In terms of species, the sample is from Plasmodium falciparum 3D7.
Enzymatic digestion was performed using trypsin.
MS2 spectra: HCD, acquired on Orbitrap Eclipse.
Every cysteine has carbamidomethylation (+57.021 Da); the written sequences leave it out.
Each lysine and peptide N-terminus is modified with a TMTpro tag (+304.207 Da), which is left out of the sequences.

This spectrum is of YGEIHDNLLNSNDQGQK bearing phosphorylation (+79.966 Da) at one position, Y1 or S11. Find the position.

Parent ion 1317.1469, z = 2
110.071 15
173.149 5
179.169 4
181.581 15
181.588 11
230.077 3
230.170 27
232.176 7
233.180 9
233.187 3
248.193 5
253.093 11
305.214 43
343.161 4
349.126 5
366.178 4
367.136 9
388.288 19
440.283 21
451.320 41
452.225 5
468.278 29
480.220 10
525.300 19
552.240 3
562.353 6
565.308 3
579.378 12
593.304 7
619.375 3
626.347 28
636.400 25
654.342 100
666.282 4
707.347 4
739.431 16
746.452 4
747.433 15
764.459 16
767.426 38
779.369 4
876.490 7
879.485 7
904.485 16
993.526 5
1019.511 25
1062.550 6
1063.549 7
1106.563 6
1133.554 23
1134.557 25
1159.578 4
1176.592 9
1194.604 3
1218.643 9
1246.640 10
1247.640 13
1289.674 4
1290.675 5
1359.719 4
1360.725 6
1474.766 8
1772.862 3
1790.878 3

The site of modification is S11; the peptide is YGEIHDNLLNS[Phospho]NDQGQK. With the modification on S11 there is a fit to b1 at 468.278, b4 at 767.426 and b6 at 1019.511; with it on Y1 there is not.

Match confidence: near certain, 99%
Ions assigned: 110.071 imm H; 230.077 int(DN); 253.093 int(HD); 305.214 cleaved tag; 343.161 int(DNL); 366.178 int(IHD); 367.136 int(HDN); 440.283 a1; 451.320 y1; 468.278 b1; 480.220 int(IHDN); 525.300 b2; 562.353 y2-17; 579.378 y2; 619.375 y3-17; 626.347 a3; 636.400 y3; 654.342 b3; 739.431 a4; 746.452 y4-18; 747.433 y4-17; 764.459 y4; 767.426 b4; 876.490 a5; 879.485 y5; 904.485 b5; 993.526 y6; 1019.511 b6; 1062.550 y7-98; 1063.549 y7-98+i; 1133.554 b7; 1134.557 b7+i; 1176.592 y8-98; 1218.643 a8; 1246.640 b8; 1247.640 b8+i; 1289.674 y9-98; 1290.675 y9-98+i; 1359.719 b9; 1360.725 b9+i